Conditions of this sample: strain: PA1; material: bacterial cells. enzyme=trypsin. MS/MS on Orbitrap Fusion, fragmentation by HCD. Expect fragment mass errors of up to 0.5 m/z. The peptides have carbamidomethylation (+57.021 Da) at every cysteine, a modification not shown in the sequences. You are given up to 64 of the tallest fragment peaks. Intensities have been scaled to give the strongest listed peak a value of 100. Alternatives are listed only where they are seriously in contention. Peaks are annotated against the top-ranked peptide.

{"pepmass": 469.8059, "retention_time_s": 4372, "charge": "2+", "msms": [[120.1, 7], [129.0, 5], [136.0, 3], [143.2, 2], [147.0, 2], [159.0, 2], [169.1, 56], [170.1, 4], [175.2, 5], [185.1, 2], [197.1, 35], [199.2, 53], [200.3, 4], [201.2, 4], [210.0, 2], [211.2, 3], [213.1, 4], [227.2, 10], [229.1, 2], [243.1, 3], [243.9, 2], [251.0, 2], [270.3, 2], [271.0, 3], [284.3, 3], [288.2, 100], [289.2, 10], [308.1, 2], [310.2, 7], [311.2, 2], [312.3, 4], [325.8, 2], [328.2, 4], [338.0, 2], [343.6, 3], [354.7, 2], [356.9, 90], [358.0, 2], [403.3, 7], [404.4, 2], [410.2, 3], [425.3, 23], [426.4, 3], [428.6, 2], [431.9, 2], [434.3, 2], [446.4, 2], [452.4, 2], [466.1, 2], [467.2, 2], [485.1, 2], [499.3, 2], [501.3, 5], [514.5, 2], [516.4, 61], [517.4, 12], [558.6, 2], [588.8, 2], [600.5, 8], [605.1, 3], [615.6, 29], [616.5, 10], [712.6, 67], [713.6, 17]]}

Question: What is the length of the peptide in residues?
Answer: 8 residues in total.

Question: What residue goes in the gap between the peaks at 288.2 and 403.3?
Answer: It works out to 115.1, which fits aspartate (D) (residue mass 115.0).

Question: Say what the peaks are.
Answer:
175.2	y1
288.2	y2
403.3	y3
516.4	y4
615.6	y5
712.6	y6
356.9	y6++
227.2	b2
270.3	y2-H2O
499.3	y4-NH3
199.2	a2
404.4	y3 iso1
517.4	y4 iso1
616.5	y5 iso1
713.6	y6 iso1

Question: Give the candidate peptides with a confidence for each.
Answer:
1. LIPVIDLR	very strong

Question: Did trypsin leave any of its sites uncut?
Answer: Missed sites: 0.

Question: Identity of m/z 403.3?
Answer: m/z 403.3 corresponds to y3, i.e. the last 3 residues (DLR), charge 1+.

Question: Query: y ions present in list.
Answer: y1, y2, y3, y4, y5 and y6.

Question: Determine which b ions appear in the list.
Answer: b2.